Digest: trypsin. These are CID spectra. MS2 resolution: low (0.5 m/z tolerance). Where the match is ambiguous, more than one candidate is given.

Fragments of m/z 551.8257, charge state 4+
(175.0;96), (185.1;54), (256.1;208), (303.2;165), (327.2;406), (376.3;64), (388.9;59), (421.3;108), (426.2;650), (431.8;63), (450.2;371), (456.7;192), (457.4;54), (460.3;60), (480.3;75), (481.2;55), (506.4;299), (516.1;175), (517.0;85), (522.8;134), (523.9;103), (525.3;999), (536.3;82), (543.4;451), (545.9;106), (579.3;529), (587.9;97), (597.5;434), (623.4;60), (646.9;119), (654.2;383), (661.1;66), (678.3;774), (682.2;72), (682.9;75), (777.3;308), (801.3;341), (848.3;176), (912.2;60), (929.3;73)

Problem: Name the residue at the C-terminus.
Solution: Lysine, symbol K.

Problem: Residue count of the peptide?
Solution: Its length is 16 residues.

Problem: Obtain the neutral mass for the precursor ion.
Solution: 2203.274 Da, obtained as 4 × (m/z − 1.00728).

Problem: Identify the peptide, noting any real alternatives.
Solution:
1. (+229.16)-LLSQGLAVYASPENRK(+229.16), confident

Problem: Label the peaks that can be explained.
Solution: {"y3+": 646.9, "y7++": 516.1, "y8++": 597.5, "y10++": 682.9, "b2+": 456.7, "b9-H2O++": 579.3, "b8++ or y12-H2O+++": 506.4}

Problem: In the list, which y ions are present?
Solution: y3, y7, y8 and y10.